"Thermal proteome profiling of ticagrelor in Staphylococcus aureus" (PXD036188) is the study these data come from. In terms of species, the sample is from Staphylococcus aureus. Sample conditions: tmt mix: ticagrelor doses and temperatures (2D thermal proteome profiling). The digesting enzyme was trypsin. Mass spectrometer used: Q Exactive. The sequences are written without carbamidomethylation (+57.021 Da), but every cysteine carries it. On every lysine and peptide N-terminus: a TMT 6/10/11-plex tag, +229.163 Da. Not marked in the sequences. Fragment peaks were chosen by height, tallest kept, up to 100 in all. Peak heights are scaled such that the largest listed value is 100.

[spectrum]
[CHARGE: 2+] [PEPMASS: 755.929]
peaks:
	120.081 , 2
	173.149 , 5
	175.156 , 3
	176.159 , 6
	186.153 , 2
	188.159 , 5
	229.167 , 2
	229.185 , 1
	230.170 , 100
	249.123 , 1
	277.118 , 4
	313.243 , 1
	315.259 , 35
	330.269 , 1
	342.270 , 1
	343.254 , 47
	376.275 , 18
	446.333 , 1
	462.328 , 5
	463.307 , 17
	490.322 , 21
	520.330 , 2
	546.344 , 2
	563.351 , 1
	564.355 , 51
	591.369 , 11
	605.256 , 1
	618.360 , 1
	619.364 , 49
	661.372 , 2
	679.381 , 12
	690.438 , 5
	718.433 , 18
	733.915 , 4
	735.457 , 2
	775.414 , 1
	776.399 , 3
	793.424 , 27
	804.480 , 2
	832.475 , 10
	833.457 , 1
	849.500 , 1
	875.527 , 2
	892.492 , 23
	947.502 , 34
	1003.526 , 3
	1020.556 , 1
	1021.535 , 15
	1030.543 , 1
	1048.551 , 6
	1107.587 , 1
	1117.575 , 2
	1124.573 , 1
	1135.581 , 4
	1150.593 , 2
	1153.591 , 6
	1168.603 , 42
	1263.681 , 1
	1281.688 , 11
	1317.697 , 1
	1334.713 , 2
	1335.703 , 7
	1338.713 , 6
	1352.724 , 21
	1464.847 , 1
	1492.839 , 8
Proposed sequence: IFEVNDTSK (confident)
Mods: only the fixed ones | Calculated monoisotopic mass: 1509.8445 Da | Share of listed intensity explained: 84% | Source protein: Clumping factor B (clfB, Q99R07) | Species: Staphylococcus aureus | Neutral mass: 1509.843 Da
Peak labels: [(120.081, "imm F"), (230.170, "tag ion"), (249.123, "internal-FE-CO"), (277.118, "internal-FE"), (315.259, "a1"), (343.254, "b1"), (376.275, "y1"), (462.328, "a2"), (463.307, "y2"), (490.322, "b2"), (546.344, "y3-H2O"), (564.355, "y3"), (591.369, "a3"), (619.364, "b3"), (661.372, "y4-H2O"), (679.381, "y4"), (690.438, "a4"), (718.433, "b4"), (775.414, "y5-H2O"), (776.399, "y5-NH3"), (793.424, "y5"), (804.480, "a5"), (832.475, "b5"), (892.492, "y6"), (947.502, "b6"), (1003.526, "y7-H2O"), (1020.556, "a7"), (1021.535, "y7"), (1030.543, "b7-H2O"), (1048.551, "b7"), (1107.587, "a8"), (1117.575, "b8-H2O"), (1135.581, "b8"), (1150.593, "y8-H2O"), (1168.603, "y8")]